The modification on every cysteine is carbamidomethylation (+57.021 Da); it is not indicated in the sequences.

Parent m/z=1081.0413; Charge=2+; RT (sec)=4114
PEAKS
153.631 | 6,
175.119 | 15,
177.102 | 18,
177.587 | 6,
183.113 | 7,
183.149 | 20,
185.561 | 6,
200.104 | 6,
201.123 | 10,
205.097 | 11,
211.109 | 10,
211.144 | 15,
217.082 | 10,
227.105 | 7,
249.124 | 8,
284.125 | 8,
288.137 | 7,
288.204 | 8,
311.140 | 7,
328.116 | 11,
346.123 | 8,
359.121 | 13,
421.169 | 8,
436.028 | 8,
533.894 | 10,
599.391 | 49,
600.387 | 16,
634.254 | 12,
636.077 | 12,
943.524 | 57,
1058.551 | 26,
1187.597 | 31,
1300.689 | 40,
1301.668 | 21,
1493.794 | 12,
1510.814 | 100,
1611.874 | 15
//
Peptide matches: {"GFTDETPILEDNTEPITLR": "99%"}
Modifications: none
Calculated mass: 2160.0586 Da
Mass error: +4.3 ppm
Bonds covered: 11 of 18
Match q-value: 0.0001
Source protein: Acyltransferase LovD (MMYC01_209375, A0A175VRF3)
Precursor neutral mass: 2160.068 Da
Order taken from the database: G1-F2, T3-D4, P7-I8, N12-E14, P15-T17
Matched peaks: 175.12 y1; 288.20 y2; 599.39 y5; 943.52 y8; 1058.55 y9; 1187.60 y10; 1300.69 y11; 1510.81 y13; 1611.87 y14; 205.10 b2; 421.17 b4; 1493.79 y13-NH3; 288.14 b3-H2O; 177.10 a2; 183.15 internal PI-CO; 211.14 internal PI; 217.08 internal TD; 227.11 internal EP; 249.12 internal FT; 328.12 internal TDE-H2O; 346.12 internal TDE; 359.12 internal EDN

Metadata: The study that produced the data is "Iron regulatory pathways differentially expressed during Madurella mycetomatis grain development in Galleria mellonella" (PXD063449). The sample was sourced from Madurella mycetomatis. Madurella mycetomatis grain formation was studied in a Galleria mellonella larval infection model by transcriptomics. Experimental condition: strain: MM55; material: mycelia; treatment: iron limitation; time: 7 days; medium: iron-deplete yeast nitrogen base with glucose and glutamine, pH 6.5; extract: SDS lysate, FASP tryptic digest. Protease used: trypsin. These are HCD spectra acquired on Q Exactive.